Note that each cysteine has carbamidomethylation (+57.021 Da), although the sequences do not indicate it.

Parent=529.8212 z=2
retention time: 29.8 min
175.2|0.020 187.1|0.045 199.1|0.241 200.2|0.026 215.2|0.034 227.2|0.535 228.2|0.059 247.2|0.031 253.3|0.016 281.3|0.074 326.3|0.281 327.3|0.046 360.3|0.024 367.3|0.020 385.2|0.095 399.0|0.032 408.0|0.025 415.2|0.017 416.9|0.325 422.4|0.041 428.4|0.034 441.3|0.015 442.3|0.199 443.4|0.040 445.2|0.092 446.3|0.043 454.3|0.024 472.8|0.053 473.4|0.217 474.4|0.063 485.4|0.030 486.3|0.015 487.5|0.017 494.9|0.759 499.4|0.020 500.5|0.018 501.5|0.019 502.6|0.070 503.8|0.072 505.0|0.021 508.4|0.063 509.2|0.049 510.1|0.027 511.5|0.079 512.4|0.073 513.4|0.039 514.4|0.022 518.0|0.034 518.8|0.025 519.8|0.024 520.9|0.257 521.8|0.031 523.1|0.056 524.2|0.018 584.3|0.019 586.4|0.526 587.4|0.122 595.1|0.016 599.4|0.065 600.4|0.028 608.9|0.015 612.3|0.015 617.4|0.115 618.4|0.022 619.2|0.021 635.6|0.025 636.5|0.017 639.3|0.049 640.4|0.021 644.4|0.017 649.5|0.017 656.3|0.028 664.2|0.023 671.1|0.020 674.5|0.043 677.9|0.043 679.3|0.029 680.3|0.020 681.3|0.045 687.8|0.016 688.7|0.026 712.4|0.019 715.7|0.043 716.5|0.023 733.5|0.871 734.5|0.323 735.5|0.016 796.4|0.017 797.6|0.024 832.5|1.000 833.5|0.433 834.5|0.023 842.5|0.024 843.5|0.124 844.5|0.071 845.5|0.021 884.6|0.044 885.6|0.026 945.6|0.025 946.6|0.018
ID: ILVFGSGPIR
Confidence in the match: secure
Modifications: none; Formula: C50H83N13O12; Theoretical neutral mass: 1057.6284 Da; Precursor mass error: -0.5 ppm; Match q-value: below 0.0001; Observed mass: 1057.628 Da; Order taken from the database: G5-S6, P8-I9
Peak identities: 175.2 y1; 199.1 a2; 227.2 b2; 326.3 b3; 385.2 y3; 416.9 y8(2+); 442.3 y4; 443.4 y4 13C; 445.2 a4; 473.4 b4; 474.4 b4 13C; 520.9 prec-18(2+); 586.4 y6; 587.4 y6 13C; 599.4 b6-18; 600.4 b6-18 13C; 617.4 b6; 618.4 b6 13C; 674.5 b7; 733.5 y7; 734.5 y7 13C; 832.5 y8; 833.5 y8 13C; 884.6 b9; 885.6 b9 13C; 945.6 y9; 946.6 y9 13C

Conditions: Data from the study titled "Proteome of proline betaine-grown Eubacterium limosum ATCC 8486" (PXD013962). Source species: Eubacterium limosum. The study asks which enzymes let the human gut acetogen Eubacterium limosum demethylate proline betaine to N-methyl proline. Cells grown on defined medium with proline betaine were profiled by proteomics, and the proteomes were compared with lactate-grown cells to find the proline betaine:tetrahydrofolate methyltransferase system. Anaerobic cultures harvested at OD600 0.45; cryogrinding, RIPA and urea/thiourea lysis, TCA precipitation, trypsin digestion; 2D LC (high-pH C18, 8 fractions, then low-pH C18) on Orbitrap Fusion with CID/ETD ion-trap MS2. Sample details: strain: ATCC 8486; material: cells; medium: defined medium with 50 mM proline betaine; treatment: growth substrate proline betaine. Proteins were subjected to digestion with trypsin. For these measurements the instrument was Orbitrap Fusion. Fragment tolerance: 0.5 m/z.